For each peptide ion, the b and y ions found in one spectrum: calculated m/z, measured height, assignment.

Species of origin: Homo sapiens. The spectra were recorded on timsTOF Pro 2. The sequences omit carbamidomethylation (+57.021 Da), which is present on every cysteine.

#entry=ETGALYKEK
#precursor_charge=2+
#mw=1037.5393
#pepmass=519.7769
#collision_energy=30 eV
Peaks
276.155,23 "y2"
288.119,41 "b3"
359.156,43 "b4"
404.250,48 "y3"
472.240,32 "b5"
567.314,68 "y4"
635.304,29 "b6"
680.398,100 "y5"
751.435,19 "y6"
808.456,71 "y7"
892.441,12 "b8"
909.504,22 "y8"
$$$$

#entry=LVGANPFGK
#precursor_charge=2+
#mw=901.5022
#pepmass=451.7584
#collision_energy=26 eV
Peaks
204.134,4 "y2"
270.181,6 "b3"
341.218,2 "b4"
351.203,8 "y3"
448.255,19 "y4"
455.261,5 "b5"
562.298,7 "y5"
633.336,5 "y6"
690.357,100 "y7"
699.382,3 "b7"
789.425,15 "y8"
$$$$

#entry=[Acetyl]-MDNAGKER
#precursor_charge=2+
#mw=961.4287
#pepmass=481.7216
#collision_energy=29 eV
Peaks
289.085,12 "b2"
304.162,13 "y2"
403.128,12 "b3"
432.257,12 "y3"
474.165,9 "b4"
489.278,51 "y4"
531.187,12 "b5"
560.315,80 "y5"
674.358,47 "y6"
788.324,8 "b7"
789.385,100 "y7"
$$$$

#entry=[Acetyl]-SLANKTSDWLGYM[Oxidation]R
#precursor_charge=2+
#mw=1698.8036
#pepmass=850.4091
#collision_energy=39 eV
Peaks
322.154,13 "y2"
556.309,37 "b5"
657.357,43 "b6"
841.403,100 "y6"
1043.462,24 "y8"
1045.495,8 "b9"
1144.509,33 "y9"
$$$$